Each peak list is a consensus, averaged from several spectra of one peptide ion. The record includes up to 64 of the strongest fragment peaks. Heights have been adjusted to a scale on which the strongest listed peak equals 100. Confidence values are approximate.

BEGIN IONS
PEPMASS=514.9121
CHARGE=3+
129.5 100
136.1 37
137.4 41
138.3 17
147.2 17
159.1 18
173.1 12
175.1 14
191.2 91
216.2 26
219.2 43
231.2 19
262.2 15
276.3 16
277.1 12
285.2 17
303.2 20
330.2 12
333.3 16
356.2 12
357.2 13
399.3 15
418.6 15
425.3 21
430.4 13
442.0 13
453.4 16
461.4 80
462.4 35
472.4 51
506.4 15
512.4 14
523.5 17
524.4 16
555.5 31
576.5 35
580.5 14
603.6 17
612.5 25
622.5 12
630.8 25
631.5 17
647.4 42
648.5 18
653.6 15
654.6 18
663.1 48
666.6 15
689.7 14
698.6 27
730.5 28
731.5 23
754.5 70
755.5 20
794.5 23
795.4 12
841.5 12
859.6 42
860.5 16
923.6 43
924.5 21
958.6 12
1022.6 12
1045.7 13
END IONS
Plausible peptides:
- FATNSVEM[+15.9949]ADGTRK - secure
PTMs: oxidation on M8
Share of listed intensity explained: 36%
Bonds covered: 12 of 13
Stretches of unproven order: G11-T12
Fragment assignments: 147.2 is y1; 191.2 is a2; 219.2 is b2; 303.2 is y2; 461.4 is y4; 555.5 is y10(2+); 576.5 is y5; 612.5 is y11(2+); 647.4 is y6; 648.5 is y6 isotope; 663.1 is y12(2+); 698.6 is y13(2+); 794.5 is y7; 795.4 is y7 isotope; 923.6 is y8; 924.5 is y8 isotope; 1022.6 is y9

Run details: The specimen is from Zea mays. Fragmentation: HCD. Fragment masses are of low resolution, good to about 0.5 m/z.